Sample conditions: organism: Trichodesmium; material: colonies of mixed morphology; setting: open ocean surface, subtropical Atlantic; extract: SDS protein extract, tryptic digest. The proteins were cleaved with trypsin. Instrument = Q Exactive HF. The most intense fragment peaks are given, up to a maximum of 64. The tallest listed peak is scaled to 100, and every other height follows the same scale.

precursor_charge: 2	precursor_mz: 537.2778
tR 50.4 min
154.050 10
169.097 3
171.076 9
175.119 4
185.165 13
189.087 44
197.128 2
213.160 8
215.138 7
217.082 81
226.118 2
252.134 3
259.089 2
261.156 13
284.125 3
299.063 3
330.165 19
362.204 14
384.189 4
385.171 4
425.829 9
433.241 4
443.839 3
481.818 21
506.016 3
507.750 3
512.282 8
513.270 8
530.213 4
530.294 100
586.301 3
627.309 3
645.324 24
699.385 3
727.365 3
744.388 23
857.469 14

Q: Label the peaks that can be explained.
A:
m/z 261.156: y2
m/z 362.204: y3
m/z 433.241: y4
m/z 530.294: y5
m/z 645.324: y6
m/z 744.388: y7
m/z 857.469: y8
m/z 217.082: b2
m/z 330.165: b3
m/z 512.282: y5-H2O
m/z 513.270: y5-NH3
m/z 627.309: y6-H2O
m/z 727.365: y7-NH3
m/z 189.087: a2
m/z 169.097: int. PA
m/z 185.165: int. IV-CO
m/z 213.160: int. IV
m/z 284.125: int. DPA
m/z 384.189: int. PATN
m/z 385.171: int. DPAT

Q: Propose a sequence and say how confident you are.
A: SEIVDPATNK, near certain

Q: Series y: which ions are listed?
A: y2, y3, y4, y5, y6, y7 and y8.

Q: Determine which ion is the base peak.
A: m/z 530.294, ion y5, the last 5 residues (PATNK), charge 1+.

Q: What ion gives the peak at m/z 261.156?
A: m/z 261.156 corresponds to y2, i.e. the last 2 residues (NK), charge 1+.

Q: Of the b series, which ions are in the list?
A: b2 and b3.